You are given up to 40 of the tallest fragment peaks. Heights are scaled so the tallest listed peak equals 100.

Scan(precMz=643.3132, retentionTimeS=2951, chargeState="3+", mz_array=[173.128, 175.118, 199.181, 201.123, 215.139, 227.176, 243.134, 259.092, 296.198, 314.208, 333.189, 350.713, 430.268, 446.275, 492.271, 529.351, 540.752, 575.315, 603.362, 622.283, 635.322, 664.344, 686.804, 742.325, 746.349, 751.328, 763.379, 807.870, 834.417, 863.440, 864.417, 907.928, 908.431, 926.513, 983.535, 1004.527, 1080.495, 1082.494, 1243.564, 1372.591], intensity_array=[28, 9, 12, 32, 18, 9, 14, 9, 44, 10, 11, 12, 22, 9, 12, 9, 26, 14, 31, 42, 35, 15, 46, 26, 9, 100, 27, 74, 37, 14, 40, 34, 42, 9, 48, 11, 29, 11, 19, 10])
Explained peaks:
175.118,y1
333.189,y3
446.275,y4
575.315,y5
863.440,y7
1080.495,y9
540.752,y9^2
1243.564,y10
622.283,y10^2
1372.591,y11
686.804,y11^2
751.328,y12^2
807.870,y13^2
864.417,y14^2
907.928,y15^2
201.123,b2
314.208,b3
742.325,y12-18^2
296.198,b3-18
173.128,a2
199.181,internal LL-28
215.139,internal LE-28
227.176,internal LL
243.134,internal LE
259.092,internal EE
908.431,y15^2 M+1
Best candidate: LSLLEEYGC[Carbamidomethyl]C[Carbamidomethyl]KELASR
Estimated confidence: firm
Not ruled out: none
Modifications: carbamidomethylation on C9 and carbamidomethylation on C10
Molecular formula: C81H134N22O28S2
Calculated mass: 1926.9179 Da
Mass error: -0.1 ppm
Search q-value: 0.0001
From protein: Serine/threonine-protein kinase PLK1 (PLK1, P53350)
Residues: 564-579
Protein's organism: Homo sapiens
Observed mass: 1926.918 Da
Probably mixed in: VFRSIPPEGLAQSELMR, 3+, precursor 644.01. Ions: b5 603.362, y5 635.322, y6 763.379, y7 834.417, b8 926.513, b9 983.535, y9 1004.527

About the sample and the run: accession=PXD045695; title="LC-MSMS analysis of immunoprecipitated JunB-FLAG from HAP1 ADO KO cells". The origin of the sample is Homo sapiens. The sample: strain: HAP1; material: cells; genotype: ADO knockout, transfected with JUNB-FLAG plasmid; health: chronic myelogenous leukemia derived cell line; treatment: non-targeting control siRNA; dose: 25 nM siRNA; medium: IMDM; extract: JUNB-FLAG immunoprecipitation (Flag-Trap), Arg-C digest. Instrument: Orbitrap Eclipse; fragmentation: HCD.